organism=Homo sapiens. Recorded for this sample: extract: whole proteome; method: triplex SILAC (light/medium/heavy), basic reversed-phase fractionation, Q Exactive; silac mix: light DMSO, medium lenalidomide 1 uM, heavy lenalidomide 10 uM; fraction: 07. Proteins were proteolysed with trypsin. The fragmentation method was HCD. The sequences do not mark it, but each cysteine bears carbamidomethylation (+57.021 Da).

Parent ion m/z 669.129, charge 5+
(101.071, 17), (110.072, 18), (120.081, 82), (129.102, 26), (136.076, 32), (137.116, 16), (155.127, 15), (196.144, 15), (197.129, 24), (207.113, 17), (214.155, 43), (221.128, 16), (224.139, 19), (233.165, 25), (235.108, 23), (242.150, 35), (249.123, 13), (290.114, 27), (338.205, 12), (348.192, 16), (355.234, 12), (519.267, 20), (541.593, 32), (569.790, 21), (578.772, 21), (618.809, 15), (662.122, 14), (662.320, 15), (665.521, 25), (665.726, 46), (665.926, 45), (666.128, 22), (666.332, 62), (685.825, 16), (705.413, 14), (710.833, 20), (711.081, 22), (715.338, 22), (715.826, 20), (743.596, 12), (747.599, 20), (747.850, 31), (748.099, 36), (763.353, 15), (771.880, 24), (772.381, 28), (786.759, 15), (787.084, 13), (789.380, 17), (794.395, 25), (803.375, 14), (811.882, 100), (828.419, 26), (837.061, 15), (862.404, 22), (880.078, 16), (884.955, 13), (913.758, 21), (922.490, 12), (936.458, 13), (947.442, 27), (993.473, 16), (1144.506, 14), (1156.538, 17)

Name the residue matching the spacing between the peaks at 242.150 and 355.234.
Peak-to-peak difference 113.084; matches leucine or isoleucine (L/I), residue mass 113.084.

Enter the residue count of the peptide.
29 residues.

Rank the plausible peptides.
QLIFTTEDNGKENKTPSSDAQDKQFGTWR 0.99

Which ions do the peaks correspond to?
811.882,y14(2+)
120.081,Imm-F
666.332,y5
665.726,prec-NH3(5+)
665.926,prec-NH3(5+) isotope
214.155,a2
242.150,b2
541.593,y14(3+)
947.442,y25(3+)
665.521,prec-H2O(5+)
794.395,y6
666.128,prec-NH3(5+) 2nd isotope
862.404,y15(2+)
913.758,y24(3+)
710.833,y12-H2O(2+)
519.267,y4
224.139,b2-H2O
101.071,a1
221.128,int(FT-CO)
880.078,y23(3+)
763.353,y13(2+)
837.061,y22(3+)
618.809,y10(2+)
803.375,y14-NH3(2+)
249.123,int(FT)
355.234,b3
338.205,b3-NH3
922.490,y7

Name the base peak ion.
m/z 811.882 is due to y14(2+), that is, the last 14 residues (PSSDAQDKQFGTWR), charge 2+.

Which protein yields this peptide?
Translin-associated protein X (TSNAX, Q99598), residues 151 to 179.